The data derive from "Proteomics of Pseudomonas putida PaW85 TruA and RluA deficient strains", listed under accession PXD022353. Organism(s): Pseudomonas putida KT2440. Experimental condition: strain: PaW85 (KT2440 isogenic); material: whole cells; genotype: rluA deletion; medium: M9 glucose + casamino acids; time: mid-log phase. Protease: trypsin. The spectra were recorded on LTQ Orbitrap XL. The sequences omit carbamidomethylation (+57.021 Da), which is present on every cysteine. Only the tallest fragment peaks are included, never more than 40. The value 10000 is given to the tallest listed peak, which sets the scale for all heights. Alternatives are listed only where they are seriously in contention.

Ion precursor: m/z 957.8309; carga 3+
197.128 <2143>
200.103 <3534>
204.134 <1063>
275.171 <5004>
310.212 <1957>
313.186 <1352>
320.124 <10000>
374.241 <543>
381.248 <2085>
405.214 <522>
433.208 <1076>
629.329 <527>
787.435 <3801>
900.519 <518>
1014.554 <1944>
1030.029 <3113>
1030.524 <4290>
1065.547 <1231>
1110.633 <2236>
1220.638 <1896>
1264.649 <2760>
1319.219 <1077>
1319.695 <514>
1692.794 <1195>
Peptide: GDFIPVIAPIGVGANGESYNINADLVAGK
Estimated probability: 90%
Runners-up: none found
Chemical formula: C129H203N33O41 | Mass error: -3.7 ppm | Explained intensity: 80% | Protein: Acetylglutamate kinase (argB, P59300) | Organism: Pseudomonas putida | Neutral mass: 2870.471 Da | Residues the ladder does not order: G1-F3, P5-V6, P9-V12, G13-E17, S18-Y19, N22-L25, G28-K29
Explained peaks:
ion	m/z
internal-PV	197.128
y2	204.134
y3	275.171
internal-IPV	310.212
b3	320.124
y4	374.241
internal-PVIA	381.248
a4	405.214
b4	433.208
b6	629.329
y8	787.435
y9	900.519
y10	1014.554
y21(2+)	1030.029
y21(2+)+i	1030.524
y22(2+)	1065.547
y12	1264.649
y17	1692.794